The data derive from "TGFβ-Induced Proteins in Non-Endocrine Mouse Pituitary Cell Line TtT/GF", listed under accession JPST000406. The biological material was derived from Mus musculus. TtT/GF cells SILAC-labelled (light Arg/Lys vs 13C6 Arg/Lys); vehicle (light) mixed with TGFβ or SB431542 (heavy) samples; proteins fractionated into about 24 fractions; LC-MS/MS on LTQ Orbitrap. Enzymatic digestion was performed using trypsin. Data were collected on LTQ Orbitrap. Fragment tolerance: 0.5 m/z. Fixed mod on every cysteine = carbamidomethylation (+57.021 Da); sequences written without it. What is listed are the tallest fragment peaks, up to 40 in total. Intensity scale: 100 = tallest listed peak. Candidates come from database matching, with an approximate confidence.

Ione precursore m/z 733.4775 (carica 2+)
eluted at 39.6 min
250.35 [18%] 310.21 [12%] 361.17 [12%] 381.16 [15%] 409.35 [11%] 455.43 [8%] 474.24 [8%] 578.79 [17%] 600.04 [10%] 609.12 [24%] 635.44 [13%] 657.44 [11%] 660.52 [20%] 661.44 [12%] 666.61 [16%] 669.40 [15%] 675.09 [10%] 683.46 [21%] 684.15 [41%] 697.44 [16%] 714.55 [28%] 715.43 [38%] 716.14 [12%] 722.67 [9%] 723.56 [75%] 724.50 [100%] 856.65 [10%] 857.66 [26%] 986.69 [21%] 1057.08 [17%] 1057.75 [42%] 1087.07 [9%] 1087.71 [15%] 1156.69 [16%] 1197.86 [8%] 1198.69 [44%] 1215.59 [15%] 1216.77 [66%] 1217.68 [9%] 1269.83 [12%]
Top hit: VPLVAEK[Label:13C(6)]PLK[Label:13C(6)]EPK[Label:13C(6)] (99%)
Calculated mass: 1464.9414 Da; Precursor error: -0.6 ppm; Bond coverage: 10 of 12; Neutral mass: 1464.940 Da; Residues whose order the peaks leave open: P8-K10
Annotated peaks:
y2 250.35
b3 310.21
b4 409.35
b11(2+) or b6 609.12
y11(2+) 635.44
b12(2+) 657.44
y12-H2O(2+) 675.09
y12(2+) 684.15
y6 723.56
precursor-H2O(2+) 724.50
y7 857.66
y8 986.69
y9 1057.75
b10 1087.71
y10 1156.69
b11-H2O 1198.69
b11 1216.77
b11 iso1 1217.68
y11 1269.83